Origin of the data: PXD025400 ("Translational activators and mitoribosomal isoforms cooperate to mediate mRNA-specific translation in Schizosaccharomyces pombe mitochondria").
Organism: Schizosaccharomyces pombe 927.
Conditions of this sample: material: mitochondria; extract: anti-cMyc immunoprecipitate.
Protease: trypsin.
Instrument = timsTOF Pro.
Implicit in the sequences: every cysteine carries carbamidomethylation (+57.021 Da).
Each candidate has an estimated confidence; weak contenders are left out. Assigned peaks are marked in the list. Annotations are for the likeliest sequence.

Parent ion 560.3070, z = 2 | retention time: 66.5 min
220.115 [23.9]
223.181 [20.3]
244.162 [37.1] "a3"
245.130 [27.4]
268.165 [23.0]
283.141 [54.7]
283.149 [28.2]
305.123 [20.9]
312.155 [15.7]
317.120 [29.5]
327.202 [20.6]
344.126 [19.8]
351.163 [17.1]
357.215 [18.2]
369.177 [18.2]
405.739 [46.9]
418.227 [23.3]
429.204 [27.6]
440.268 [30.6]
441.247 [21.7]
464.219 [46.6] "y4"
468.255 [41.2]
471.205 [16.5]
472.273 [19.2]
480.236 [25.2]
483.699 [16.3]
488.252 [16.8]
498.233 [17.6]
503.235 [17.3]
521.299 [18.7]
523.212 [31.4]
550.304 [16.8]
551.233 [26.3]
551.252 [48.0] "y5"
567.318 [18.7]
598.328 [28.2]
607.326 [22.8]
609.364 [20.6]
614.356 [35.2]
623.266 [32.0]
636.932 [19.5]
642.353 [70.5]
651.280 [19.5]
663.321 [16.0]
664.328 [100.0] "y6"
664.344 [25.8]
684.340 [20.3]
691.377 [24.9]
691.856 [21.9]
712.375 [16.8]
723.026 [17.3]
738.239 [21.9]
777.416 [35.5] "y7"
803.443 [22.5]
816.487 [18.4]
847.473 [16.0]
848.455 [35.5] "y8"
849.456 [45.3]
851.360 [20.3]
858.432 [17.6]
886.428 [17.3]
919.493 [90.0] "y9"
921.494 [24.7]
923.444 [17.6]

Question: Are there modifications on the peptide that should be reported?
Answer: No.

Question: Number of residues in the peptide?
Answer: 11 residues in total.

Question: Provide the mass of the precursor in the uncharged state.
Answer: M = (m/z − 1.00728) × 2 = 1118.599 Da.

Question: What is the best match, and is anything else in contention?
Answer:
1) TVAALLSGEMK [0.99]

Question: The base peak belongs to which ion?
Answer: The identity of the m/z 664.328 peak is y6: the last 6 residues (LSGEMK), charge 1+.

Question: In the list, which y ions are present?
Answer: y4, y5, y6, y7, y8 and y9.